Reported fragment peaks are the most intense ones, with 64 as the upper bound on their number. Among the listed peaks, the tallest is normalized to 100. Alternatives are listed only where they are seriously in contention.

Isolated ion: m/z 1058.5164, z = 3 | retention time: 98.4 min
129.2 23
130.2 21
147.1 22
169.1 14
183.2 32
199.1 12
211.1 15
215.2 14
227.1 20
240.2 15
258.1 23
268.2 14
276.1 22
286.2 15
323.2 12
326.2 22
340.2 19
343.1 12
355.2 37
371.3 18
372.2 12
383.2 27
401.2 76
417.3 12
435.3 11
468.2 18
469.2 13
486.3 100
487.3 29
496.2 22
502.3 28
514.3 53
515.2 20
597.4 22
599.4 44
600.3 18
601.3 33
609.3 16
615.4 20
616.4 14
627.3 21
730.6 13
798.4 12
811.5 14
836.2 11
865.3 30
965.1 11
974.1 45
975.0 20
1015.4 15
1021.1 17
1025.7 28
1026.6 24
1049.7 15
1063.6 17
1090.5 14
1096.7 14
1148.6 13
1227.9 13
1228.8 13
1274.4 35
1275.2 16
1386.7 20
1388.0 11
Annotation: {"y1": 147.1, "y2": 276.1, "y4": 486.3, "y5": 615.4, "y9": 1025.7, "y10": 1096.7, "y15(2+)": 811.5, "y18(2+)": 974.1, "y23(2+)": 1274.4, "y28(3+)": 1021.1, "b2": 211.1, "b3": 268.2, "b5": 514.3, "b6": 627.3, "y1-H2O": 129.2, "y2-H2O": 258.1, "y18-H2O(2+)": 965.1, "b5-H2O": 496.2, "b6-H2O": 609.3, "a2": 183.2, "a3": 240.2, "a6": 599.4, "y3-H2O or a4": 371.3, "y4+i": 487.3, "b5+i": 515.2}
Assignment: LPGMDLPEQFVPVEHSDADAPALEEPLEK - very likely, 90%
Modified residues: none | Chemical formula: C141H217N33O48S | Theoretical neutral mass: 3172.5274 Da | Mass error: -0.0 ppm | Cleavages seen: 13 of 28 | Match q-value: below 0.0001 | Protein: CTP synthase (pyrG, A0QYQ7) | Residues: 557-585

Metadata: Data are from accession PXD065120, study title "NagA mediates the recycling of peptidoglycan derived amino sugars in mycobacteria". Species of origin: Mycolicibacterium smegmatis. Sample conditions: material: whole cells; medium: Middlebrook 7H9; time: mid-exponential phase (OD600 0.8); genotype: wild type. Digestion of the proteins employed trypsin. Note that the instrument was Orbitrap Fusion. Fragments were measured at unit resolution, so match them within 0.5 m/z.